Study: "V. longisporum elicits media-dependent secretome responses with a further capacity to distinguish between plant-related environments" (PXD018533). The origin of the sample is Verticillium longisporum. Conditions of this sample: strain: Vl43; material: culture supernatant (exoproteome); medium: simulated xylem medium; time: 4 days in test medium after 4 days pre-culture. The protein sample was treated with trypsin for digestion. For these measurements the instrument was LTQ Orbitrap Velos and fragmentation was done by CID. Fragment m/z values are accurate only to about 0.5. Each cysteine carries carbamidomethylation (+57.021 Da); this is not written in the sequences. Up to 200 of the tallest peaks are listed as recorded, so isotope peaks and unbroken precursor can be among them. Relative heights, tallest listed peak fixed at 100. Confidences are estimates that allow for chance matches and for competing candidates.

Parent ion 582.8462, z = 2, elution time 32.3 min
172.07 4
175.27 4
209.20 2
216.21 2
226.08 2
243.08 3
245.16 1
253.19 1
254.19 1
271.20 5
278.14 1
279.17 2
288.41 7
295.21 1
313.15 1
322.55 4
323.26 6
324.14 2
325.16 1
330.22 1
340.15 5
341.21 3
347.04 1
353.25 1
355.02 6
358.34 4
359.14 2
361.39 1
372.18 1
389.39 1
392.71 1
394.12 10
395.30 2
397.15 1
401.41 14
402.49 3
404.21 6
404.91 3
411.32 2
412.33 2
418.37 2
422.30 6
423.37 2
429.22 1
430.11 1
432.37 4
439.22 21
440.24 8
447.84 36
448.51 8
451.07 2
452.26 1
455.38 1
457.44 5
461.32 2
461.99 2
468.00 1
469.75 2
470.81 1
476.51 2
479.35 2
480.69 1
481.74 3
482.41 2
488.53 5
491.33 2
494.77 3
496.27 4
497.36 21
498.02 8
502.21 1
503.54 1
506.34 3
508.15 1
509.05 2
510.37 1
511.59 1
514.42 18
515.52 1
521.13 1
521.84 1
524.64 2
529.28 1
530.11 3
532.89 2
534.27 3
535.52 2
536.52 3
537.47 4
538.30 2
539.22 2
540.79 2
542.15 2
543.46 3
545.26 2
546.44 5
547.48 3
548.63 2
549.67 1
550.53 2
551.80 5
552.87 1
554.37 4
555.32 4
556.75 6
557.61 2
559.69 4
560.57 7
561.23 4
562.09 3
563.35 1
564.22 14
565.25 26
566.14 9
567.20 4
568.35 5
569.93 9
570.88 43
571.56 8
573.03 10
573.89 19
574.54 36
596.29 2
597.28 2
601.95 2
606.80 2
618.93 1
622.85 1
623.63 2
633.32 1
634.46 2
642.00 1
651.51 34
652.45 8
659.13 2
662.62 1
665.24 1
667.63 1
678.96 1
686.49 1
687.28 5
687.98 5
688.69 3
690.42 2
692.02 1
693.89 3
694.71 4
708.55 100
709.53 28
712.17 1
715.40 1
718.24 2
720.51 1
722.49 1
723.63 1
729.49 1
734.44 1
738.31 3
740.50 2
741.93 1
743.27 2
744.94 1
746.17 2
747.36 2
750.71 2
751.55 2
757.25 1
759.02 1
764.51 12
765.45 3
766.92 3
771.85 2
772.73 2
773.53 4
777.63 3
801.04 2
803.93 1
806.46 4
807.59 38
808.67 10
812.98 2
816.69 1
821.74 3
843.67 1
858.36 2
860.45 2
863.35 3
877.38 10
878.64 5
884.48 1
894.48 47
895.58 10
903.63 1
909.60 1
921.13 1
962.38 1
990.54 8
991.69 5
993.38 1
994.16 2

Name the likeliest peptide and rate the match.
1) GNVSVGHLIIR, probability 0.99

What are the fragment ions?
b2: 172.07
y1: 175.27
b3: 271.20
b4-H2O: 340.15
b4: 358.34
y3: 401.41
y3 isotope: 402.49
y8^2: 447.84
b6-NH3 or y9^2: 497.36
y4: 514.42
y4 isotope: 515.52
precursor-H2O^2: 573.89
y5: 651.51
y5 isotope: 652.45
y6: 708.55
y6 isotope: 709.53
b8: 764.51
b8 isotope: 765.45
y7: 807.59
y7 isotope: 808.67
y8: 894.48
y8 isotope: 895.58
b10: 990.54
b10 isotope: 991.69